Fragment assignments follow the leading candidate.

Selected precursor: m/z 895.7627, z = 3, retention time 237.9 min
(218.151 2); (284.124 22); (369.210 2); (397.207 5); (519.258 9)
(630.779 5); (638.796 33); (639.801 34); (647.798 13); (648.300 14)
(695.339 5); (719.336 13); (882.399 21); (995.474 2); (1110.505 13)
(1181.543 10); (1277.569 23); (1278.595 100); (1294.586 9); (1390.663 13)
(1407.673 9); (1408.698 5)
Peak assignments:
  218.151 y_2
  519.258 y_4
  648.300 y_5
  719.336 y_6
  882.399 y_7
  995.474 y_8
  1110.505 y_9
  1181.543 y_10
  1278.595 y_11
  639.801 y_11++
  1294.586 b_11
  647.798 b_11++
  1407.673 b_12
  1277.569 b_11-NH3
  638.796 b_11-H2O++
  1390.663 b_12-NH3
  695.339 b_12-H2O++
  284.124 internal-PAD
  397.207 internal-IPAD
Sequence: QALNWNHGPFEIPADIYAEWDAK (fairly confident)
Modifications: none
Formula: C125H173N31O36
Monoisotopic mass: 2684.2660 Da
Cleavages seen: 10 of 22
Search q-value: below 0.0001
Source protein: Transketolase (tktA, Q88D62)
Location: 274-296
Neutral mass: 2684.266 Da

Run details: Sample from Pseudomonas putida KT2440. Conditions of this sample: strain: PaW85 (KT2440 isogenic); material: whole cells; genotype: truA deletion; medium: M9 glucose + casamino acids; time: mid-log phase. Protease for the digest: trypsin. Data were collected on LTQ Orbitrap XL.